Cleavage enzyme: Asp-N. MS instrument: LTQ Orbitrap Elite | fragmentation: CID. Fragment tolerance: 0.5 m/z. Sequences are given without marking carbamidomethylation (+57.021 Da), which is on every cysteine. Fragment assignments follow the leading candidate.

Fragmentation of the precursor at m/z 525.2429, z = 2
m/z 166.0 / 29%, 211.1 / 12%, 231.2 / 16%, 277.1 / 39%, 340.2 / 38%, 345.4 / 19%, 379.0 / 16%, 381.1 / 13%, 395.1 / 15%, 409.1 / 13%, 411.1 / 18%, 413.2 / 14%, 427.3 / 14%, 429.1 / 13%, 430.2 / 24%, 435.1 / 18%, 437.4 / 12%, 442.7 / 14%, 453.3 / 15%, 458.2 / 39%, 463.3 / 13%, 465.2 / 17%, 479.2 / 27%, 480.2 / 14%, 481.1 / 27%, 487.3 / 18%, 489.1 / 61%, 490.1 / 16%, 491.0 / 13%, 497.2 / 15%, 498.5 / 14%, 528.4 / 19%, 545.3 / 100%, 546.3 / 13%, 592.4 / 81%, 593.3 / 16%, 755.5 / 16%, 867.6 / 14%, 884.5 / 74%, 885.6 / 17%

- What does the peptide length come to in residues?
  A total of 9 residues.

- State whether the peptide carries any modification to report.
  No, none.

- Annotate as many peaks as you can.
  * 166.0 = y1+
* 231.2 = b2+
* 458.2 = b4+
* 487.3 = y4-H2O+
* 545.3 = b5+
* 546.3 = b5+ 13C
* 592.4 = y5+
* 593.3 = y5+ 13C
* 755.5 = b7+
* 884.5 = b8+
* 885.6 = b8+ 13C

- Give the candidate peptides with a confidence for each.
  DDNLSPLEF
Confidence in the match: 0.99

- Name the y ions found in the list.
  y1 and y5.